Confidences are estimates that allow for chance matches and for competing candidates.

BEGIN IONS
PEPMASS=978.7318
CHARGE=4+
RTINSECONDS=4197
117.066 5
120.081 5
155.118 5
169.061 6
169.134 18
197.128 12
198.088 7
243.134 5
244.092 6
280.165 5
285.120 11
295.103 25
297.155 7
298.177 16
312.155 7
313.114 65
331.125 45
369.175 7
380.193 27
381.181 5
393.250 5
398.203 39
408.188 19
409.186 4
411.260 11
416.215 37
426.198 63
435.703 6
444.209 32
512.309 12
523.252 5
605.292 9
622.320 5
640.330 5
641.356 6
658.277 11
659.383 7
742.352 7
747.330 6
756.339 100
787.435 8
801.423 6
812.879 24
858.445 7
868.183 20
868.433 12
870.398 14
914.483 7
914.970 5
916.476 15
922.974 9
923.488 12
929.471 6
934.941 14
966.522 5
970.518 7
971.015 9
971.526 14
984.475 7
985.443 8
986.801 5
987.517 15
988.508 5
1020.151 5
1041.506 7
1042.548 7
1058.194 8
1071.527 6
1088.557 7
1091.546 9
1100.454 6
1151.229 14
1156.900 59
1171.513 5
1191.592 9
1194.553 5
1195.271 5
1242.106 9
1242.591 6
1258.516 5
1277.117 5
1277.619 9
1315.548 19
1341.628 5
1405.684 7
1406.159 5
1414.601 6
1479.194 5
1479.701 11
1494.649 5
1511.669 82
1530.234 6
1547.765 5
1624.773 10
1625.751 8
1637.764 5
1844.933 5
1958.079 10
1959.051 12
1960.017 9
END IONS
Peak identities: 1624.773 y16, 812.879 y16^2, 1277.117 y25^2, 1405.684 y27^2, 1479.194 y28^2, 1020.151 y29^3, 1091.546 y31^3, 1156.900 y33^3, 244.092 b3, 331.125 b4, 444.209 b5, 640.330 b7, 169.061 b2-H2O, 313.114 b4-H2O, 426.198 b5-H2O, 523.252 b6-H2O, 622.320 b7-H2O, 416.215 a5, 280.165 internal SIP-H2O, 298.177 internal SIP, 411.260 internal IPVT, 512.309 internal PVTLT, 120.081 imm(F), 1277.619 y25^2 13C, 1479.701 y28^2 13C
Sequence: EGGSIPVTLTFQEATGKN[Deamidated]VMLLPVGSADDGAHSQNEKL [long shot]; alternatively EGGSIPVTLTFQEATGKNVMLLPVGSADDGAHSQN[Deamidated]EKL [long shot]; alternatively EGGSIPVTLTFQEATGKNVMLLPVGSADDGAHSQ[Deamidated]NEKL [long shot]; alternatively EGGSIPVTLTFQ[Deamidated]EATGKNVMLLPVGSADDGAHSQNEKL [long shot]
Observed mass: 3910.898 Da

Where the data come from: Origin (species): Homo sapiens. The sample: strain: Jurkat; extract: K-GG peptide immunoprecipitation; method: SILAC triple labelling (light/medium/heavy), basic reversed-phase fractionation; fraction: basic reversed-phase fraction 4. Note that fragmentation was by HCD.